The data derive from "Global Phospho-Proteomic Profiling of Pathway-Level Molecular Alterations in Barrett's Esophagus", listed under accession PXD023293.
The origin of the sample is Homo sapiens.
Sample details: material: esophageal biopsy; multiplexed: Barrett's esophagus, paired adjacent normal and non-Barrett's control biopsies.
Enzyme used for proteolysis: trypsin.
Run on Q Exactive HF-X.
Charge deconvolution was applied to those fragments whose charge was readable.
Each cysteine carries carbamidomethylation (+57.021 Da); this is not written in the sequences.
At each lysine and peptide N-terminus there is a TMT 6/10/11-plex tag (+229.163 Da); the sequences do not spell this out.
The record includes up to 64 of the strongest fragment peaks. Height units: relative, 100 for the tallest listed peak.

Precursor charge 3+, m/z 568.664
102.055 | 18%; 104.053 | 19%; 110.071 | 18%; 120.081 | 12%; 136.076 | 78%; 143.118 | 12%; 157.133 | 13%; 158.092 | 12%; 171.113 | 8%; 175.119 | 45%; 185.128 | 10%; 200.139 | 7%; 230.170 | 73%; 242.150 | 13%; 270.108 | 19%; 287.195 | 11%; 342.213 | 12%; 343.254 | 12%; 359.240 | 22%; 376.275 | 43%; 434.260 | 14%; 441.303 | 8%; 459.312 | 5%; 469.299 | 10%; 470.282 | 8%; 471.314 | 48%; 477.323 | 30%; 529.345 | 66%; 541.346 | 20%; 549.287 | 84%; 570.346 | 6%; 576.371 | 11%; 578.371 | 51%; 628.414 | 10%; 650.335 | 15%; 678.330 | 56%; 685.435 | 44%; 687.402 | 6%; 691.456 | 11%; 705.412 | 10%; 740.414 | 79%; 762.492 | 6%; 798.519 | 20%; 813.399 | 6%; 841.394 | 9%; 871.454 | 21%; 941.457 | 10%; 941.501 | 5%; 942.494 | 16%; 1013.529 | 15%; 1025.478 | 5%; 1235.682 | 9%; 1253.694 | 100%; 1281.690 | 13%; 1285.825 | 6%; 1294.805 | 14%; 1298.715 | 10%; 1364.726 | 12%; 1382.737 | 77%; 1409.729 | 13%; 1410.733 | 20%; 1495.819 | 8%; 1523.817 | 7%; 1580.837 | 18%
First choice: LQPGDMAAITTK, probability 0.99
Chemical formula: C69[13C]8H132N16[15N]2O22S; Theoretical neutral mass: 1702.9693 Da; Bonds covered: 9 of 11; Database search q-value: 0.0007; From protein: Superkiller complex protein 2 (SKIC2, Q15477); Residues: 920-931; Taxon: Homo sapiens; Precursor neutral mass: 1702.970 Da
Fragment annotation: 376.275 -> y(1), 477.323 -> y(2), 578.371 -> y(3), 691.456 -> y(4), 762.492 -> y(5), 343.254 -> b(1), 471.314 -> b(2), 740.414 -> b(5), 871.454 -> b(6), 942.494 -> b(7), 1013.529 -> b(8), 459.312 -> y(2)-H2O, 270.108 -> internal-PGD, 104.053 -> immonium M, 230.170 -> cleaved tag